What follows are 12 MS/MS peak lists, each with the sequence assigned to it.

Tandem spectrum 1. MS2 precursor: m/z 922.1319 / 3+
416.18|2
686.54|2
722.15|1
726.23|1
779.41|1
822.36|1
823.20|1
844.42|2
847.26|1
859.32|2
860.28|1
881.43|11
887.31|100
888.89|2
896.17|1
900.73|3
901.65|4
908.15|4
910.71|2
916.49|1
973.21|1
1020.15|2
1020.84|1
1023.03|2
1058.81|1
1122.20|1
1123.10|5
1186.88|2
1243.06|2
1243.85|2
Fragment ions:
859.32	y8
887.31	y17^2
Assignment: (+229.16)-VSNGADSMSVSLVADENPFAQGALR
Posterior probability: 0.90
Molecular formula: C114[13C]4H191N32[15N]O41S
Mass error: +1.4 ppm
Intensity explained: 62%
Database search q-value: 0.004
Protein's organism: Mus musculus
Precursor neutral mass: 2763.374 Da

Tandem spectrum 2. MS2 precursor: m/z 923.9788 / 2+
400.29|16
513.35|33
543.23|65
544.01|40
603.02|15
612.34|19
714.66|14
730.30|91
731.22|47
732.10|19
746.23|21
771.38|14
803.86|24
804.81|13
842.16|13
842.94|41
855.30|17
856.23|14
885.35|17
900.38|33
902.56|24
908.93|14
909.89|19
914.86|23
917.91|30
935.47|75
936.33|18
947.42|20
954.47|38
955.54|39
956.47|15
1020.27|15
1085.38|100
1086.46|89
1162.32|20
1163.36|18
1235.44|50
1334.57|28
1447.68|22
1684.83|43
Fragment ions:
771.38	y6
900.38	y7 +E
1235.44	y10 +GYD
1334.57	y11 +V
1447.68	y12 +L
400.29	b2 +(+229.16)-AV
513.35	b3 +L
612.34	b4 +V
947.42	b7 +GYD
914.86	precursor-18^2
Assignment: (+229.16)-AVLVGYDEQFSFSR
Posterior probability: 0.90
Molecular formula: C82[13C]4H128N19[15N]O25
Mass error: -1.8 ppm
Intensity explained: 20%
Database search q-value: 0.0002
Protein's organism: Mus musculus
Precursor neutral mass: 1845.943 Da

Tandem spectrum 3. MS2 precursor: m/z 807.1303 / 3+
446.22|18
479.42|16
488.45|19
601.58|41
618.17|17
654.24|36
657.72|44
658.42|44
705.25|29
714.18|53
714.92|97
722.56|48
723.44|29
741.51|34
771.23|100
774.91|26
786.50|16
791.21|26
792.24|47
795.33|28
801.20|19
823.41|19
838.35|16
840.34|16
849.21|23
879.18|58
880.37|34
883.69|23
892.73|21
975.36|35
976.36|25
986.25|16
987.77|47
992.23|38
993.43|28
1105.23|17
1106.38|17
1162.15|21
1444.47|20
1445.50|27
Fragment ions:
446.22	y4
618.17	y6 +GD
792.24	y8 +SS
879.18	y9 +S
992.23	y10 +L
1105.23	y11 +L
1444.47	y14 +PEL
722.56	y14^2
791.21	y15^2 +H
883.69	y17^2 +PS
654.24	b4
838.35	b6 +PS
975.36	b7 +H
488.45	b7^2
657.72	b10^2 +PEL
714.92	b11^2 +L
771.23	b12^2 +L
987.77	b17^2
705.25	y7 or b11-18^2
801.20	precursor-18^3
880.37	y9 13C
976.36	b7 13C
993.43	y10 13C
Assignment: (+229.16)-ILVVPSHPELLLSSSGDGTLR
Posterior probability: 0.98
Molecular formula: C105[13C]4H184N27[15N]O33
Mass error: +0.2 ppm
Intensity explained: 65%
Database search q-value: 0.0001
Protein's organism: Mus musculus
Precursor neutral mass: 2418.369 Da

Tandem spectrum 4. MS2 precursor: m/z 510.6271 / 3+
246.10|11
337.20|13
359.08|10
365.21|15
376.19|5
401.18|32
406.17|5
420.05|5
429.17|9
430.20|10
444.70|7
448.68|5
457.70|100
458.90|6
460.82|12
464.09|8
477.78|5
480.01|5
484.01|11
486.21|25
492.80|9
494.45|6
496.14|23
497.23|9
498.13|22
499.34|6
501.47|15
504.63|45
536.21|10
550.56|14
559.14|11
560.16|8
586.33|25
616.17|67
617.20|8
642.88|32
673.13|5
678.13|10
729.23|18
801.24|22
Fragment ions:
246.10	y2 +AR
359.08	y3 +L
430.20	y4 +A
559.14	y5 +E
616.17	y6 +G
729.23	y7 +L
365.21	y7^2
429.17	y8^2 +Q
673.13	b4
801.24	b5 +Q
401.18	b5^2
457.70	b6^2 +L
550.56	b8^2 +GE
586.33	b9^2 +A
642.88	b10^2 +L
678.13	b11^2 +A
420.05	y8-18^2
448.68	b6-18^2
486.21	b7^2 or y9^2
504.63	precursor-18^3
617.20	y6 13C
Assignment: (+229.16)-GLC(+57.02)LQLGEALAR
Posterior probability: 0.99
Molecular formula: C63[13C]4H117N18[15N]O19S
Mass error: -0.2 ppm
Intensity explained: 72%
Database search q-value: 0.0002
Protein's organism: Mus musculus
Precursor neutral mass: 1528.859 Da

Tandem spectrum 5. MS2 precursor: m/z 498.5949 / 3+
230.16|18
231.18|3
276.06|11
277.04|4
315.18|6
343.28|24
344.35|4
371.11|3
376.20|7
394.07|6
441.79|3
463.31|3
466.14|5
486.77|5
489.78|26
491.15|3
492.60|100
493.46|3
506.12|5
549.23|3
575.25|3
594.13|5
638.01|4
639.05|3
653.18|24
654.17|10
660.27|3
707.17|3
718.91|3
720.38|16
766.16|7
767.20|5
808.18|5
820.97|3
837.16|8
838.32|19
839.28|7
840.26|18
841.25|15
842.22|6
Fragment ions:
466.14	y3 +YQR
594.13	y4 +Q
707.17	y5 +L
808.18	y6 +T
575.25	y9^2 +GFH
549.23	b3 +(+229.16)-DGF
394.07	b5^2 +HT
660.27	b9^2
492.60	precursor-18^3
Assignment: (+229.16)-DGFHTLQYQR
Posterior probability: 0.99
Molecular formula: C64[13C]4H101N18[15N]O19
Mass error: +0.2 ppm
Intensity explained: 32%
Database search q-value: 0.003
Protein's organism: Mus musculus
Precursor neutral mass: 1492.763 Da

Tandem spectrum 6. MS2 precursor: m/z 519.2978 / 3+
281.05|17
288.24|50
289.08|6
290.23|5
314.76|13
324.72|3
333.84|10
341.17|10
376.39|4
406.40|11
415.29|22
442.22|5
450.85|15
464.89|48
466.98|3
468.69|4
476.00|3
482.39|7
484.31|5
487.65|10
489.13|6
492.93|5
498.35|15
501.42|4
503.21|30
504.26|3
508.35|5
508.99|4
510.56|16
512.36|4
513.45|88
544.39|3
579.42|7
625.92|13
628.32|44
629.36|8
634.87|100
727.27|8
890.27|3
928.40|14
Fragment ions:
288.24	y2 +IR
628.32	y5 +PQD
314.76	y5^2
727.27	y6 +V
890.27	y7 +Y
442.22	b2 +(+229.16)-VL
579.42	b3 +H
333.84	b4^2 +S
415.29	b5^2 +Y
928.40	b6 +V
464.89	b6^2
634.87	b9^2 +PQD
406.40	b5-18^2
625.92	b9-18^2
629.36	y5 13C
Assignment: (+229.16)-VLHSYVPQDIR
Posterior probability: 0.99
Molecular formula: C68[13C]4H115N18[15N]O19
Mass error: -0.4 ppm
Intensity explained: 56%
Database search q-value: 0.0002
Protein's organism: Mus musculus
Precursor neutral mass: 1554.872 Da

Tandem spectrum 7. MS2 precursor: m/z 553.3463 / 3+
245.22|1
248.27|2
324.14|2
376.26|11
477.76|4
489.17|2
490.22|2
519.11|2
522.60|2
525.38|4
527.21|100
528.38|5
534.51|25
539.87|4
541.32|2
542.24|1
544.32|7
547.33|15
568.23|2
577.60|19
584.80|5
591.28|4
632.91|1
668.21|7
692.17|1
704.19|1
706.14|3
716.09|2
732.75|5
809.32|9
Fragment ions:
376.26	y1 +K(+229.16)
490.22	y2 +N
591.28	y3 +T
477.76	b7^2
534.51	b8^2 +L
584.80	b9^2 +T
525.38	b8-18^2
527.21	a3
547.33	precursor-18^3
Assignment: (+229.16)-LIVDGNLLTNK(+229.16)
Posterior probability: 0.90
Molecular formula: C69[13C]8H134N16[15N]2O21
Mass error: -0.6 ppm
Intensity explained: 67%
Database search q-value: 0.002
Protein's organism: Mus musculus
Precursor neutral mass: 1657.017 Da

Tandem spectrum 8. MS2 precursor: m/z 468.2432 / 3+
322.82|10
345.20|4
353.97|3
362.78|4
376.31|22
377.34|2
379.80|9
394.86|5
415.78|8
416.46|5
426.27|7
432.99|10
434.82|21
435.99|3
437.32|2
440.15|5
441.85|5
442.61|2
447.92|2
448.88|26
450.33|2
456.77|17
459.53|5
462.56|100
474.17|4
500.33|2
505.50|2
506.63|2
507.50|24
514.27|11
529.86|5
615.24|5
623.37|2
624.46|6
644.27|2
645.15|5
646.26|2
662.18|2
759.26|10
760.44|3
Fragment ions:
376.31	y1 +K(+229.16)
507.50	y2 +M
644.27	y3 +H
322.82	y3^2
379.80	y4^2 +N
529.86	y7^2 +EGN
345.20	b1 +(+229.16)-D
474.17	b2 +E
645.15	b4 +GN
759.26	b5 +N
448.88	b6^2 +H
514.27	b7^2 +M
462.56	precursor-18^3
377.34	y1 13C
646.26	b4 13C
760.44	b5 13C
Assignment: (+229.16)-DEGNNHMK(+229.16)
Posterior probability: 0.99
Molecular formula: C52[13C]8H97N15[15N]2O19S
Mass error: +0.1 ppm
Intensity explained: 65%
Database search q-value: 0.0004
Protein's organism: Mus musculus
Precursor neutral mass: 1401.708 Da

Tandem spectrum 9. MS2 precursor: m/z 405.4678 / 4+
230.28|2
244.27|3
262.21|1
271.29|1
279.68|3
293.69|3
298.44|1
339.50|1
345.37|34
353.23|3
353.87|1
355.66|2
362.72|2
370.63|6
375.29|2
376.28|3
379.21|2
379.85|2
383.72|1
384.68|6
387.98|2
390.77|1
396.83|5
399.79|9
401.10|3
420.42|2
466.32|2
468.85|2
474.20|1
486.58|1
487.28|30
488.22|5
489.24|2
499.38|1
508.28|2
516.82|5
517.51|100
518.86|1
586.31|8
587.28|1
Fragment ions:
420.42	y4
468.85	y8^2
517.51	y9^2 +P
345.37	y9^3
487.28	b2 +(+229.16)-EQ
586.31	b3 +V
488.22	b2 13C
587.28	b3 13C
Assignment: (+229.16)-EQVPEHLHGSTR
Posterior probability: 0.85
Alternatives: none of these - 0.15
Molecular formula: C66[13C]4H112N21[15N]O22
Mass error: -0.3 ppm
Intensity explained: 69%
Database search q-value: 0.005
Protein's organism: Mus musculus
Precursor neutral mass: 1617.842 Da

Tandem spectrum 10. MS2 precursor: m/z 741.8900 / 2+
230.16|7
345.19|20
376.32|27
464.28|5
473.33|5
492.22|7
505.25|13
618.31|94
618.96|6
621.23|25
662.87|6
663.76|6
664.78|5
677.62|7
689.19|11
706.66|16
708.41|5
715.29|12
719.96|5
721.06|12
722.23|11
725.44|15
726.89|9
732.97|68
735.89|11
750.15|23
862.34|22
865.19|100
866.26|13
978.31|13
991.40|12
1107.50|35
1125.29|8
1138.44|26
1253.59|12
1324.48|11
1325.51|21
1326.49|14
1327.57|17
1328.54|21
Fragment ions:
376.32	y1 +K(+229.16)
505.25	y2 +E
618.31	y3 +L
862.34	y5 +ED
991.40	y6 +E
1138.44	y7 +F
345.19	b1 +(+229.16)-D
492.22	b2 +F
621.23	b3 +E
750.15	b4 +E
865.19	b5 +D
978.31	b6 +L
1107.50	b7 +E
715.29	y4-18
464.28	a2
732.97	precursor-18^2
866.26	b5 13C
Assignment: (+229.16)-DFEEDLEK(+229.16)
Posterior probability: 0.99
Molecular formula: C60[13C]8H105N11[15N]2O23
Mass error: -0.1 ppm
Intensity explained: 68%
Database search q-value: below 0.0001
Protein's organism: Mus musculus
Precursor neutral mass: 1481.765 Da

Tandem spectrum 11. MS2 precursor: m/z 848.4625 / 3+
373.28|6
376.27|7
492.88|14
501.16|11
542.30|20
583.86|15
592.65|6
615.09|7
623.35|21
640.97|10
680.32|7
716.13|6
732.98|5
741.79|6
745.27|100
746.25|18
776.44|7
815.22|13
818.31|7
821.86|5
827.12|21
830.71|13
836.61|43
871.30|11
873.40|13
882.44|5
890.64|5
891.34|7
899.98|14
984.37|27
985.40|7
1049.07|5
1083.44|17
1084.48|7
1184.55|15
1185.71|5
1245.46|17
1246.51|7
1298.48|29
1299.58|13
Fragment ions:
376.27	y1 +K(+229.16)
745.27	y5
373.28	y5^2
873.40	y6 +Q
1245.46	y10
623.35	y10^2
680.32	y11^2 +N
836.61	y14^2 +IVT
871.30	b6
984.37	b7 +I
492.88	b7^2
1083.44	b8 +V
542.30	b8^2
1184.55	b9 +T
592.65	b9^2
1298.48	b10 +N
741.79	b12^2 +PS
899.98	b15^2 +STQ
1049.07	b18^2 +PNS
640.97	b10-18^2
732.98	b12-18^2
776.44	b13-18^2
746.25	y5 13C
985.40	b7 13C
1185.71	b9 13C
1246.51	y10 13C
1299.58	b10 13C
Assignment: (+229.16)-TPENSLIVTNPSSTQPNSAK(+229.16)
Posterior probability: 0.90
Molecular formula: C103[13C]8H185N27[15N]2O38
Mass error: +0.5 ppm
Intensity explained: 79%
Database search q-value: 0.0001
Protein's organism: Mus musculus
Precursor neutral mass: 2542.366 Da

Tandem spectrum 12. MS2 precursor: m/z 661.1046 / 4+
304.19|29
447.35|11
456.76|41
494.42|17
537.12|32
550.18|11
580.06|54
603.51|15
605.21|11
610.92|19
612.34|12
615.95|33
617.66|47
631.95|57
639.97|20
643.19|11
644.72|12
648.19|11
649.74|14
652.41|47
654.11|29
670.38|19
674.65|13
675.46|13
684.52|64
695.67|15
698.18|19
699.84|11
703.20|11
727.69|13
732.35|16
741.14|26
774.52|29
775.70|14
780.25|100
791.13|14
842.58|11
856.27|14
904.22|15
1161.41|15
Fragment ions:
304.19	y2 +ER
550.18	y4 +MD
791.13	y6 +QI
904.22	y7 +L
1161.41	y9 +QE
612.34	b3 +(+229.16)-RLL
615.95	b8^2
684.52	b9^2 +H
456.76	b9^3
494.42	b10^3 +I
537.12	b11^3 +Q
580.06	b12^3 +E
617.66	b13^3 +L
780.25	b17^3
675.46	b9-18^2
741.14	b10^2 or b4
Assignment: (+229.16)-RLLEEFVNHIQELQIMDER
Posterior probability: 0.98
Molecular formula: C113[13C]4H190N31[15N]O35S
Mass error: -0.1 ppm
Intensity explained: 54%
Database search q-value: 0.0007
Protein's organism: Mus musculus
Precursor neutral mass: 2640.389 Da

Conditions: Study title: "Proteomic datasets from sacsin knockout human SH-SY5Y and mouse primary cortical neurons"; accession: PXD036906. Derived from Mus musculus. Protease for the digest: trypsin. Fragmentation | CID. Low-resolution MS/MS; allow 0.5 m/z on fragment masses.